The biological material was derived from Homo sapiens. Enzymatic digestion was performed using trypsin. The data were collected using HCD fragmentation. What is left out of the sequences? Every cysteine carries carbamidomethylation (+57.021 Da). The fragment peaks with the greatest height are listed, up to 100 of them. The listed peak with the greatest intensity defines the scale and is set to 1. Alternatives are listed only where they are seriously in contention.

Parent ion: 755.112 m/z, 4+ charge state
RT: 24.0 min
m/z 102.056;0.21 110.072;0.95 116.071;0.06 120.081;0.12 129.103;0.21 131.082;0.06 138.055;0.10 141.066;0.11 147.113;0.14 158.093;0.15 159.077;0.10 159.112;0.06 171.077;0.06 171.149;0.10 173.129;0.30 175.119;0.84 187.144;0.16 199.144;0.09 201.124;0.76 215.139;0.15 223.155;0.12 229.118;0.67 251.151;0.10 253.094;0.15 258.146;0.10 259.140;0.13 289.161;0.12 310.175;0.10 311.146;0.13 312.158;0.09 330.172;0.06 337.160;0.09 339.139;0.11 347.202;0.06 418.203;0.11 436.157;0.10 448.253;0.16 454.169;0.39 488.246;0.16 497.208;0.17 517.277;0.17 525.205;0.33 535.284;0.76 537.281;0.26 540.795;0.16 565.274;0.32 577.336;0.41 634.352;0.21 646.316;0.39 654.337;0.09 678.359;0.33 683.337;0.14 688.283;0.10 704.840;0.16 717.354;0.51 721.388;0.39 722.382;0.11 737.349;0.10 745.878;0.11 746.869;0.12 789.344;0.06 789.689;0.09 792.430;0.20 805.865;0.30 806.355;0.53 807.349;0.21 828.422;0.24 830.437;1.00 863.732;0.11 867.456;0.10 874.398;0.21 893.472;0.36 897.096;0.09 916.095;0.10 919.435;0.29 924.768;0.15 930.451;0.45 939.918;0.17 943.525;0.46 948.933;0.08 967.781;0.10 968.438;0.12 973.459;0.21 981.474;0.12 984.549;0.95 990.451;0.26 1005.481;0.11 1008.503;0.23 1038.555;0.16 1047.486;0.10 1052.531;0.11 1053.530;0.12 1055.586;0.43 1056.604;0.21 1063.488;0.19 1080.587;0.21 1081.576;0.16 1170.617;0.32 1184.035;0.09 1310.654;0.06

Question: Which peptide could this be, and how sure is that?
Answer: VETVNREPLTMHSDREDDTASVSTATR (prob. 99%)

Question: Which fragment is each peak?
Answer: 175.119: y1 | 347.202: y3 | 448.253: y4 | 535.284: y5 | 634.352: y6 | 721.388: y7 | 792.430: y8 | 893.472: y9 | 1008.503: y10 | 704.840: y13++ | 805.865: y15++ | 874.398: y16++ | 939.918: y17++ | 990.451: y18++ | 863.732: y23+++ | 930.451: y25+++ | 973.459: y26+++ | 229.118: b2 | 330.172: b3 | 828.422: b7 | 1038.555: b9 | 1005.481: b17++ | 158.093: y1-NH3 | 259.140: y2-NH3 | 517.277: y5-H2O | 312.158: b3-H2O | 1184.035: b21-NH3++ | 201.124: a2 | 258.146: int. ASV | 102.056: imm. E | 110.072: imm. H

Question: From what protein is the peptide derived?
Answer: Kin of IRRE-like protein 1 (KIRREL1, Q96J84), residues 540 to 566.